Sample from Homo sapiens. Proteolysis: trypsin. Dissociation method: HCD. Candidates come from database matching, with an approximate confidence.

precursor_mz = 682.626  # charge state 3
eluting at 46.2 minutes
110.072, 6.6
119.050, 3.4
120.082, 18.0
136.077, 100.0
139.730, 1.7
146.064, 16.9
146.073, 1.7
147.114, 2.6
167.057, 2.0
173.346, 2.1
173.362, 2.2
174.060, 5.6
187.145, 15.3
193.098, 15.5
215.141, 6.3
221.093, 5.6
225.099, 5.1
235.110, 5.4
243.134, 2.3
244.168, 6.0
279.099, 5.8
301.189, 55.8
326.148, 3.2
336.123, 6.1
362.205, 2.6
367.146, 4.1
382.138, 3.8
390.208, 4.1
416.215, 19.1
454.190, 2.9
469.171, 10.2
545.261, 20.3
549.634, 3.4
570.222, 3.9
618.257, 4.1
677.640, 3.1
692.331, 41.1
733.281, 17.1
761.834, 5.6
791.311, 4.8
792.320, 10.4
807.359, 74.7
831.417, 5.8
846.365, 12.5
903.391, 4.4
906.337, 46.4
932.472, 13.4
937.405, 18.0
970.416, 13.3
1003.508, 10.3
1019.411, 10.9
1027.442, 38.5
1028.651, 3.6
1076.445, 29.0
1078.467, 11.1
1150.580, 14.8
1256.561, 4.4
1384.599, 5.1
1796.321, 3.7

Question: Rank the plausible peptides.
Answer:
#1 [Acetyl]-MYTSHEDIGYDFEDGPK (0.99)

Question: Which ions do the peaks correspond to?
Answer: 110.072 [H immonium]; 120.082 [F immonium]; 136.077 [Y immonium]; 146.064 [a1+]; 147.114 [y1+]; 174.060 [b1+]; 193.098 [internal-GY-CO]; 221.093 [internal-GY]; 225.099 [internal-SH]; 244.168 [y2+]; 279.099 [internal-YD]; 301.189 [y3+]; 326.148 [internal-TSH]; 336.123 [internal-GYD]; 382.138 [internal-HED]; 416.215 [y4+]; 469.171 [internal-SHED]; 545.261 [y5+]; 692.331 [y6+]; 791.311 [b6+]; 807.359 [y7+]; 846.365 [y15-H2O++]; 906.337 [b7+]; 970.416 [y8+]; 1019.411 [b8+]; 1027.442 [y9+]; 1076.445 [b9+]; 1384.599 [y12+]

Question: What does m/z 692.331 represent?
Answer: What appears at m/z 692.331 is y6+, namely the last 6 residues (FEDGPK), charge 1+.

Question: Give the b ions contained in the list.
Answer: b1, b6, b7, b8 and b9.